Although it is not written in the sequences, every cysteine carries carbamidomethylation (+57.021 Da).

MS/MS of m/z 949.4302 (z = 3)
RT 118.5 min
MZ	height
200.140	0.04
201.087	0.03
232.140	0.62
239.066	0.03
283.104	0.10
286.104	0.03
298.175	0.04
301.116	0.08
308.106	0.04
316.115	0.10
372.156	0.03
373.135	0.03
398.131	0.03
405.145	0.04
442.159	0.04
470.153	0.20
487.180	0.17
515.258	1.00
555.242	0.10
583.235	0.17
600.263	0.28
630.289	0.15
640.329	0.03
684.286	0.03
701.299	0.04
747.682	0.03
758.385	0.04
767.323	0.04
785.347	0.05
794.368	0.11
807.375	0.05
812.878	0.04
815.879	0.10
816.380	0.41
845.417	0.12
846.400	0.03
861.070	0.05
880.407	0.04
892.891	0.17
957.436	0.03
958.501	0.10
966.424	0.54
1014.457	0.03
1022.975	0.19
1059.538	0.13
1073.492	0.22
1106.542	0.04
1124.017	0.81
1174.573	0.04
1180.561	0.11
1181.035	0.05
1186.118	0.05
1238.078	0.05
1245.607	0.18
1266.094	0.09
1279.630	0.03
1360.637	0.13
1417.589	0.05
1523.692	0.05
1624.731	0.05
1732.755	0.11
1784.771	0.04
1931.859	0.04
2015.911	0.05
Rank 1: DAEGNITTIFCTYDADTLSKDPADGR
Confidence in the match: near certain
Mods: only the fixed ones; Molecular formula: C119H184N32O47S; Calculated mass: 2845.2712 Da; Mass error: -0.9 ppm; Protein match: Glutamine--tRNA ligase (glnS, Q8X9H8); Organism: Escherichia coli; Precursor neutral mass: 2845.269 Da
Marked peaks: {"AE internal": 201.087, "y2+": 232.140, "EGN-H2O internal": 283.104, "EGN internal": 301.116, "FC internal": 308.106, "b3+": 316.115, "b4+": 373.135, "b5-NH3+": 470.153, "b5+": 487.180, "y5+": 515.258, "b6-NH3+": 583.235, "b6+": 600.263, "y6+": 630.289, "b7-NH3+": 684.286, "y7+": 758.385, "y15++": 812.878, "y8+": 845.417, "y16++": 892.891, "y9+": 958.501, "y17++": 966.424, "y18-NH3++": 1014.457, "y18++": 1022.975, "y10+": 1059.538, "y19++": 1073.492, "y20++": 1124.017, "y11+": 1174.573, "y21++": 1180.561, "y12+": 1245.607, "y23++": 1266.094, "y13+": 1360.637, "y14+": 1523.692, "y15+": 1624.731, "y16+": 1784.771, "y17+": 1931.859}

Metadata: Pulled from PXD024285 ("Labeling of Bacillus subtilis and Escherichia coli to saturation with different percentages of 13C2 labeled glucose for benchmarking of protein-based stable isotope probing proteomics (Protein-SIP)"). Organisms in this study: Escherichia coli and Bacillus subtilis subsp. subtilis 6051-HGW. Sample details: strain: K12; material: cells; medium: M9 minimal medium with glucose; treatment: glucose-2-13C labeling; dose: 0% 13C2 glucose (natural abundance). Digestion enzyme: trypsin. For these measurements the instrument was Q Exactive Plus and fragmentation was done by HCD.